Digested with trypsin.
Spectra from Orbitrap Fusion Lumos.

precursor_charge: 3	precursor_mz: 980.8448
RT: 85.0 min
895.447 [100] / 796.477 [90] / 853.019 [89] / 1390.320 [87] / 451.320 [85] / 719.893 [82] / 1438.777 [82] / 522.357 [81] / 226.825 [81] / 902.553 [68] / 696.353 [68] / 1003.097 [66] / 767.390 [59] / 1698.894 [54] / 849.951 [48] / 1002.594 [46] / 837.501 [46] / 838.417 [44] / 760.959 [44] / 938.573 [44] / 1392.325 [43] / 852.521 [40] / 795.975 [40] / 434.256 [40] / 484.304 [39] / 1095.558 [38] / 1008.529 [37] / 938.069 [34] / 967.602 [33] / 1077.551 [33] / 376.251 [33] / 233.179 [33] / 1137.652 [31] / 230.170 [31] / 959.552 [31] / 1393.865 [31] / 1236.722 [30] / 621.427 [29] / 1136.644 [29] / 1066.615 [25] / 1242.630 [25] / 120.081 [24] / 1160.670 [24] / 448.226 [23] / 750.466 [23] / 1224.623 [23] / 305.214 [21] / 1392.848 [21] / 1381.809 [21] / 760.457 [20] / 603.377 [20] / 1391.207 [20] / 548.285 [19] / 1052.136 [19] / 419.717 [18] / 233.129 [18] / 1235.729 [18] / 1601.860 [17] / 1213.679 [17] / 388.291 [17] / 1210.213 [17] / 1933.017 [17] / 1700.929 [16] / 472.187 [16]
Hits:
1. (+304.21)-EFDAAGISFPYPQMDVNFK(+304.21)R [very strong]
Molecular formula: C123[13C]14H204N28[15N]4O37S
Calculated monoisotopic mass: 2939.5137 Da
Share of listed intensity explained: 33%
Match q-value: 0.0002
Observed mass: 2939.513 Da
Residues whose order the peaks leave open: F2-D3, A5-G6, P10-Y11, P12-Q13, M14-D15, V16-R20
Annotation: 895.447 (b6), 719.893 (y9^2+), 1438.777 (y9), 696.353 (b3), 767.390 (b4), 1698.894 (y11), 849.951 (y11^2+), 434.256 (b1), 484.304 (y5^2+), 1095.558 (b8), 1008.529 (b7), 967.602 (y5), 1077.551 (b8-H2O), 1242.630 (b9), 120.081 (imm F), 1224.623 (b9-H2O), 305.214 (intact tag), 1213.679 (y7), 472.187 (internal PQMD)
Looks chimeric with: (+304.21)-ALNLQDK(+304.21)QAIVAEVSEVAK(+304.21) [z=3] - 451.320 (y1), 522.357 (y2), 603.377 (b3), 621.427 (y3), 750.466 (y4), 837.501 (y5), 959.552 (b6), 1136.644 (y8)